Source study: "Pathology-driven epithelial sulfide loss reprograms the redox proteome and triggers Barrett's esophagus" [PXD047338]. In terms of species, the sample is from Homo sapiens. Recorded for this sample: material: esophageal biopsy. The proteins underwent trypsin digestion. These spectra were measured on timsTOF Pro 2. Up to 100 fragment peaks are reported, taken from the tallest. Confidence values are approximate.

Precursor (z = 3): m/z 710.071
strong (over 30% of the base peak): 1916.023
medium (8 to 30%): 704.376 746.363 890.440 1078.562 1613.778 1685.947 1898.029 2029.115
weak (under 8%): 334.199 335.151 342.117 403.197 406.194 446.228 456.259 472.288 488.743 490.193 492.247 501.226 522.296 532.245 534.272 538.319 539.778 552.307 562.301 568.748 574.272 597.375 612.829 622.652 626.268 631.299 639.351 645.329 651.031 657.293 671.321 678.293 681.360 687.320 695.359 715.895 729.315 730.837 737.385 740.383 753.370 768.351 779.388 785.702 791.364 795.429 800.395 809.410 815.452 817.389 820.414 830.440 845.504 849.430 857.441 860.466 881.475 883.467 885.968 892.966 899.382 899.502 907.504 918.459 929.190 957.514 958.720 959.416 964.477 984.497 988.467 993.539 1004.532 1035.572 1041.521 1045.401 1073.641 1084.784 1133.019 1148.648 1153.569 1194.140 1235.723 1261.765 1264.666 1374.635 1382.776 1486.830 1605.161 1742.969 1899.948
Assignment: VITESTVHLIQLLENYKK [90%]
Modified residues: none
Formula: C97H162N24O29
Backbone bonds with an ion: 9 of 17
Observed mass: 2127.191 Da
Order taken from the database: T3-E4, S5-H8, N15-K18
Marked peaks:
* 552.307 = y4
* 639.351 = y16^3
* 681.360 = y5
* 704.376 = prec-NH3^3
* 715.895 = b13-NH3^2
* 849.430 = b8-H2O
* 907.504 = y7
* 1035.572 = y8
* 1148.648 = y9
* 1261.765 = y10
* 1685.947 = y14
* 1898.029 = y16-H2O
* 1916.023 = y16
* 2029.115 = y17